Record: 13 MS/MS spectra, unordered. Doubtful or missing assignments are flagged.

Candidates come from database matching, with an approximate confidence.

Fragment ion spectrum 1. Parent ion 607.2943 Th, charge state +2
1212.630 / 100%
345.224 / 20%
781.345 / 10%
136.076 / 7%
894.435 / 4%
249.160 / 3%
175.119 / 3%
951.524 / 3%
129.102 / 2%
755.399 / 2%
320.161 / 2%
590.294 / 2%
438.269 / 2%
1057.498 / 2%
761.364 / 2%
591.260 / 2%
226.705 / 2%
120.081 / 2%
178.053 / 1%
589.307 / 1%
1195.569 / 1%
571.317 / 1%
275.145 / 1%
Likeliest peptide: GVYISEENFR
Probability correct: 85%
Could also be: something unlisted, probability 15%
Matched intensity: 19%
Bonds covered: 4 of 9
From protein: Kinesin-like protein KIF11 (KIF11, P52732)
Location: 397-406
Cleavage: one end was not made by the enzyme
Fragment assignments: 120.08 Imm-F, 129.10 a2, 136.08 Imm-Y, 175.12 y1, 320.16 b3, 781.35 y6, 894.44 y7, 1057.50 y8

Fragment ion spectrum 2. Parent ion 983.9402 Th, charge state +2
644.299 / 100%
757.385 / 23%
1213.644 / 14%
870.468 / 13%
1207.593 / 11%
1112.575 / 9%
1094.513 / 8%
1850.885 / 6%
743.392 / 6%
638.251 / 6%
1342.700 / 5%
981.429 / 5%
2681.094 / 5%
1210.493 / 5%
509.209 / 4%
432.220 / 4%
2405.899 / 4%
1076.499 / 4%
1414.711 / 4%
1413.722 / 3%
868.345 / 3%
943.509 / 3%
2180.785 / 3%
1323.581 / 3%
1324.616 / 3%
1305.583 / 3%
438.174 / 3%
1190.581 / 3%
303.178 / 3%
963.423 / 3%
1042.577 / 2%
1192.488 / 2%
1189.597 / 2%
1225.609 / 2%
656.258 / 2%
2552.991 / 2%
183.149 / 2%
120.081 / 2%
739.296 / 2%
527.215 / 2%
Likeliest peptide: GGGSS(ph)QAETELLIPDEAGR
Probability correct: 60%
Could also be: GGGS(ph)SQAETELLIPDEAGR, probability 35%
The doubt is over which residue is modified.
From protein: Ubiquitin carboxyl-terminal hydrolase 20 (USP20, Q9Y2K6)
Location: 301-319
Fragment assignments (top candidate): 303.18 y3, 432.22 y4, 644.30 y6, 656.26 b8-H3PO4, 757.39 y7, 870.47 y8, 1192.49 b12-H2O, 1210.49 b12, 1213.64 y11, 1225.61 b13-H3PO4, 1305.58 b13-H2O, 1323.58 b13, 1413.72 y13

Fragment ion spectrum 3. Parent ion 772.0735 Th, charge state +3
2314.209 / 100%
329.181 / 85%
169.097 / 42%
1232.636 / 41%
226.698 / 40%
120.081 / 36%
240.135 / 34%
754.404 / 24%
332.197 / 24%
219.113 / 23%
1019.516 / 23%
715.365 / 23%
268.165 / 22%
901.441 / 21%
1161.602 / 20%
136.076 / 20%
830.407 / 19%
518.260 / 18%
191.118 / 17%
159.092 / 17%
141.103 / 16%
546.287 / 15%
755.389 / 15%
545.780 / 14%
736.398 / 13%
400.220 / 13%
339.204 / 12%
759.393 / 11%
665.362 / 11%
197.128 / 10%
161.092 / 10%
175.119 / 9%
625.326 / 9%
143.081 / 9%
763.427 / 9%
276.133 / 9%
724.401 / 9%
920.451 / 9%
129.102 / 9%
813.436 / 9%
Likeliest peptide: AFLADPSAFVAAAPVAAATTAAPAAA
Probability correct: 90%
Matched intensity: 57%
Bonds covered: 10 of 25
From protein: Large ribosomal subunit protein uL10 (RPLP0, P05388)
Location: 267-292
Cleavage: one end was not made by the enzyme
Fragment assignments: 120.08 Imm-F, 143.08 y2-H2O, 161.09 y2, 191.12 a2, 219.11 b2, 240.14 internal AAP, 268.17 internal APV, 329.18 y4, 332.20 b3, 339.20 internal AAPV, 400.22 y5, 518.26 b5, 920.45 b9, 1019.52 b10, 1161.60 b12, 1232.64 b13, 2314.21 p

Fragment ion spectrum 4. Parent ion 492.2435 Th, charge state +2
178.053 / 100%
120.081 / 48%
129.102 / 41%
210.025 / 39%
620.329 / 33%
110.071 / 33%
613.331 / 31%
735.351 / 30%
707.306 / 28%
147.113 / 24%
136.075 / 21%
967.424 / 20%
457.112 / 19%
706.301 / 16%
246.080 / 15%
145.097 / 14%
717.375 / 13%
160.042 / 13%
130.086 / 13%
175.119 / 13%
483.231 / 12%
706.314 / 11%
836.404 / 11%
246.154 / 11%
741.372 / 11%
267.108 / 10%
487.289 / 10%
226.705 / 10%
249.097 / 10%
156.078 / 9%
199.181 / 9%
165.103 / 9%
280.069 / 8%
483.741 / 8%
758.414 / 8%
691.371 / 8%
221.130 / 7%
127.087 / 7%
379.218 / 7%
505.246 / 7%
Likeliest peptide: EHVDLENK
Probability correct: 25%
Could also be: something unlisted, probability 75%
Fragment assignments: 110.07 Imm-H, 129.10 y1-H2O, 130.09 y1-NH3, 147.11 y1, 249.10 b2-H2O, 267.11 b2, 483.23 p-H2O++, 717.38 y6

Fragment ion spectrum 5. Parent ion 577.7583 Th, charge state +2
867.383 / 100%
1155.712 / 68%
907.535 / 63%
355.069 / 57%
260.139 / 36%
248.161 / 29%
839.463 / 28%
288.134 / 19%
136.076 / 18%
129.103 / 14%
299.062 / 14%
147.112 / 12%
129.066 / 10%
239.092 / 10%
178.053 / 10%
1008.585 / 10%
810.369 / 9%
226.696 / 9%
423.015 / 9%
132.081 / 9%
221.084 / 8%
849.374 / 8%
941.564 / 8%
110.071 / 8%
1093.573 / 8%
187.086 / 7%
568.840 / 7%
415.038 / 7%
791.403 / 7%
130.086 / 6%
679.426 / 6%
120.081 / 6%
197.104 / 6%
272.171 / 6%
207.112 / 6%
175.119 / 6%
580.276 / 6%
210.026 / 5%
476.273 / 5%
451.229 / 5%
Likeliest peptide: TWGTEEFER
Probability correct: 99%
Matched intensity: 29%
Bonds covered: 5 of 8
From protein: Cytochrome b-c1 complex subunit 8 (UQCRQ, O14949)
Location: 61-69
Cleavage: one end was not made by the enzyme
Fragment assignments: 120.08 Imm-F, 175.12 y1, 260.14 a2, 288.13 b2, 451.23 y3, 580.28 y4, 810.37 y6, 849.37 y7-H2O, 867.38 y7

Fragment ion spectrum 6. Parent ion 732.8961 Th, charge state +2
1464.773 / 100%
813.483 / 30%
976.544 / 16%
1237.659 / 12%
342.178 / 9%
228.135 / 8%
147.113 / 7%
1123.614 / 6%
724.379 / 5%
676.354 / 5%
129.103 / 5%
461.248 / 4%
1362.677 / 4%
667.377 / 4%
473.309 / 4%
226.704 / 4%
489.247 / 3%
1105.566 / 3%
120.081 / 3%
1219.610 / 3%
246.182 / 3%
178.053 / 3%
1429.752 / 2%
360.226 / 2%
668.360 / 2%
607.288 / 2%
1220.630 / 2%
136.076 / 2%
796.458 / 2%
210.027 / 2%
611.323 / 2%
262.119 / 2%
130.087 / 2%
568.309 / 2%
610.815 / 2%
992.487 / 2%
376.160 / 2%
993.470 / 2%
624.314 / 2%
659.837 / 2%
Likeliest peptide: LNNFYPKDINVK
Probability correct: 99%
Matched intensity: 55%
Bonds covered: 9 of 11
Cleavage: one end was not made by the enzyme
Fragment assignments: 120.08 Imm-F, 129.10 y1-H2O, 130.09 y1-NH3, 136.08 Imm-Y, 147.11 y1, 228.14 b2, 246.18 y2, 262.12 internal NF, 342.18 b3, 360.23 y3, 376.16 internal NNF, 461.25 a4, 473.31 y4, 489.25 b4, 568.31 internal PKDIN, 610.82 y10-NH3++, 659.84 b11++, 667.38 internal PKDINV, 676.35 y11++, 724.38 p-NH3++, 796.46 y7-NH3, 813.48 y7, 976.54 y8, 992.49 b8, 1105.57 b9, 1123.61 y9, 1219.61 b10, 1220.63 y10-NH3, 1237.66 y10

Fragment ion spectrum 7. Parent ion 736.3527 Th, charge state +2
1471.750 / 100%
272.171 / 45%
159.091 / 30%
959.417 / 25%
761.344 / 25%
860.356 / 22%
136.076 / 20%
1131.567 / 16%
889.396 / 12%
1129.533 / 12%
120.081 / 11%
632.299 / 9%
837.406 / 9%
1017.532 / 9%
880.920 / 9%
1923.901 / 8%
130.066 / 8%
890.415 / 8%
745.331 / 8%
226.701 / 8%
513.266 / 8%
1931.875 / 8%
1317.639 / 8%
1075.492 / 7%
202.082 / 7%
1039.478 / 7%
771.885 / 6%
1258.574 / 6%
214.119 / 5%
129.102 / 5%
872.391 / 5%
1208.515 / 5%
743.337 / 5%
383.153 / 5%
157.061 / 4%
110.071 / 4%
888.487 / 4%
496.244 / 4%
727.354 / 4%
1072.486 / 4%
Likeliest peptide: VNEGLVDGWDDPR
Probability correct: 90%
Matched intensity: 35%
Bonds covered: 7 of 12
From protein: Bifunctional glutamate/proline--tRNA ligase (EPRS1, P07814)
Location: 442-454
Cleavage: one end was not made by the enzyme
Fragment assignments: 159.09 Imm-W, 214.12 b2, 272.17 y2, 383.15 b4-NH3, 496.24 b5-NH3, 513.27 b5, 727.35 b7, 745.33 y6, 860.36 y7, 959.42 y8, 1072.49 y9, 1129.53 y10, 1258.57 y11

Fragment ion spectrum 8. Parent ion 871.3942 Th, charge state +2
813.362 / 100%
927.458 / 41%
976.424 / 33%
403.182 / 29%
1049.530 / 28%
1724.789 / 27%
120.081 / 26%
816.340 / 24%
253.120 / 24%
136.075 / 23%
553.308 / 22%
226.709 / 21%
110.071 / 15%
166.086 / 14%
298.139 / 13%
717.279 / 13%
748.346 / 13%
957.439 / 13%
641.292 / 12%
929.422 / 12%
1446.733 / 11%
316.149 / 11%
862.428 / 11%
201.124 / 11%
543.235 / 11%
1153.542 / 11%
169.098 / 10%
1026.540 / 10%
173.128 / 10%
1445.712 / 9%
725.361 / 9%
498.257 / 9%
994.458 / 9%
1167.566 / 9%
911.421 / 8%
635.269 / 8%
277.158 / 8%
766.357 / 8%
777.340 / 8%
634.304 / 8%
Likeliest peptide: SSLDLSYYPTSSSTSF
Probability correct: 90%
Matched intensity: 50%
Bonds covered: 5 of 15
From protein: Emerin (EMD, P50402)
Location: 175-190
Cleavage: one end was not made by the enzyme
Fragment assignments: 120.08 Imm-F, 136.08 Imm-Y, 166.09 y1, 173.13 internal SL-CO, 201.12 internal SL, 253.12 y2, 298.14 internal SLD-H2O, 316.15 internal SLD, 403.18 b4, 498.26 b5-H2O, 748.35 b7-H2O, 766.36 b7, 813.36 y8, 911.42 b8-H2O, 929.42 b8, 976.42 y9

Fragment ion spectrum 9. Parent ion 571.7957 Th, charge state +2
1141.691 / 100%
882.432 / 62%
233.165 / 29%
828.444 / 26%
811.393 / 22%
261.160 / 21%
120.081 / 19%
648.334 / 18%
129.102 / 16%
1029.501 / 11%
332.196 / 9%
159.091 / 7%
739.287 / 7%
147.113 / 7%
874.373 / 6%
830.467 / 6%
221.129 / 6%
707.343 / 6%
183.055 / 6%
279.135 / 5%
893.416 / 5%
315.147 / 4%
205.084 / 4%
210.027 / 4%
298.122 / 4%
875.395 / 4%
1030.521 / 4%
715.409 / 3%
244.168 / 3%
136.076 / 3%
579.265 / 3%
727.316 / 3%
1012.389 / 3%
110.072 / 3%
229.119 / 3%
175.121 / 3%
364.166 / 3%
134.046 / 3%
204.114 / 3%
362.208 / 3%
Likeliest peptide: IFAYGQTGTGK
Probability correct: 99%
Matched intensity: 48%
Bonds covered: 6 of 10
Cleavage: one end was not made by the enzyme
Fragment assignments: 120.08 Imm-F, 129.10 y1-H2O, 136.08 Imm-Y, 147.11 y1, 233.17 a2, 261.16 b2, 332.20 b3, 362.21 y4, 648.33 y7, 811.39 y8, 882.43 y9, 1029.50 y10

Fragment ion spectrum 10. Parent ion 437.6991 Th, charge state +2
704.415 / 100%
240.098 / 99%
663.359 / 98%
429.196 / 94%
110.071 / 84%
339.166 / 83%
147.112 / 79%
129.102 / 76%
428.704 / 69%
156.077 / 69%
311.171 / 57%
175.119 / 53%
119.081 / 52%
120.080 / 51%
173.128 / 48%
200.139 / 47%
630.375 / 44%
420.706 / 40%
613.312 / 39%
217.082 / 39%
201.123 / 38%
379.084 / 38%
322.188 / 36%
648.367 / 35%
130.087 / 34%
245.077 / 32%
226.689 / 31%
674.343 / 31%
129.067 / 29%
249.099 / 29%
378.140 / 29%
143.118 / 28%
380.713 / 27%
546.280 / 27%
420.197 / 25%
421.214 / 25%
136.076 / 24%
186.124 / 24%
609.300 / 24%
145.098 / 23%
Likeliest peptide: not identified

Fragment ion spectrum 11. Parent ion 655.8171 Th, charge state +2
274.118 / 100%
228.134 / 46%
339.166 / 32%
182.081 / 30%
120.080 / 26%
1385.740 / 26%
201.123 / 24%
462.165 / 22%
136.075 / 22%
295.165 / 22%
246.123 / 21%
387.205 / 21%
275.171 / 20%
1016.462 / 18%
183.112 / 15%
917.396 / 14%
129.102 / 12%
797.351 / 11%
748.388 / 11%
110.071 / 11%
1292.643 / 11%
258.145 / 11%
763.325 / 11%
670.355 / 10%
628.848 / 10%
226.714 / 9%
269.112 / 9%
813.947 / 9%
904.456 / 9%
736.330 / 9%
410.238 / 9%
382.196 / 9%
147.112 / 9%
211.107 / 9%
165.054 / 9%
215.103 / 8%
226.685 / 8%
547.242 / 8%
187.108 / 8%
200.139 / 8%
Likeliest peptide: AFQAEESPGVIY
Probability correct: 90%
Matched intensity: 22%
Bonds covered: 5 of 11
From protein: Ubiquitin carboxyl-terminal hydrolase 20 (USP20, Q9Y2K6)
Location: 807-818
Cleavage: one end was not made by the enzyme
Fragment assignments: 120.08 Imm-F, 136.08 Imm-Y, 182.08 y1, 295.17 y2, 547.24 b5, 763.33 b7, 917.40 b9, 1016.46 b10

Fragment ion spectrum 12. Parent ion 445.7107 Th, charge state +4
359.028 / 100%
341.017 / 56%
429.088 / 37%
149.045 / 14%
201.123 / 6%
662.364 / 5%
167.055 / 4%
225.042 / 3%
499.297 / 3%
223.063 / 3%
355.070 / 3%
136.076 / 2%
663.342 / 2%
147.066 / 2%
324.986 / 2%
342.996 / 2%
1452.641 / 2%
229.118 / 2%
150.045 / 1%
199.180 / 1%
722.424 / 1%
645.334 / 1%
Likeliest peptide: VLDPHTSHSWLC(cam)DGR
Probability correct: 45%
Could also be: something unlisted, probability 55%
Fragment assignments: 645.33 b6-H2O, 663.34 b6, 1452.64 y12

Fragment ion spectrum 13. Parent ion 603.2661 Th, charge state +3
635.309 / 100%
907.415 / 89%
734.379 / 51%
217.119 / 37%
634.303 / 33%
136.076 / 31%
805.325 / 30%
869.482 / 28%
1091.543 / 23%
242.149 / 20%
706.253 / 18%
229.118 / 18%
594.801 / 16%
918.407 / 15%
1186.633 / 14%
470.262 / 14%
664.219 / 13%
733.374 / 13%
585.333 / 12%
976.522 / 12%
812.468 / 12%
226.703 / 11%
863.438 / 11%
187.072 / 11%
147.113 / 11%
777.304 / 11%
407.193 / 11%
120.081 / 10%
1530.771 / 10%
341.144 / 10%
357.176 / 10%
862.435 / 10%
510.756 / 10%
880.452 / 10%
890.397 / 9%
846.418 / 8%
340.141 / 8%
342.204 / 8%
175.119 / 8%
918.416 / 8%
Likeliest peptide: DHNSHDVLLLC(cam)TSC(cam)H
Probability correct: 90%
Matched intensity: 12%
Bonds covered: 5 of 14
From protein: Exonuclease 3'-5' domain-containing protein 2 (EXD2, Q9NVH0)
Location: 449-463
Cleavage: one end was not made by the enzyme
Fragment assignments: 664.22 y5, 706.25 b6, 777.30 y6, 805.33 b7, 890.40 y7, 918.41 b8

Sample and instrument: The material is from Homo sapiens. The study asks which substrates the deubiquitinase USP20 binds in T-cell acute lymphoblastic leukemia, with HIF1A as the candidate. Cleavage enzyme: trypsin. The mass spectrometer used for acquisition was Orbitrap Exploris 480. The peak lists were processed by MaxQuant, which moves fragments of known charge to their 1+ m/z.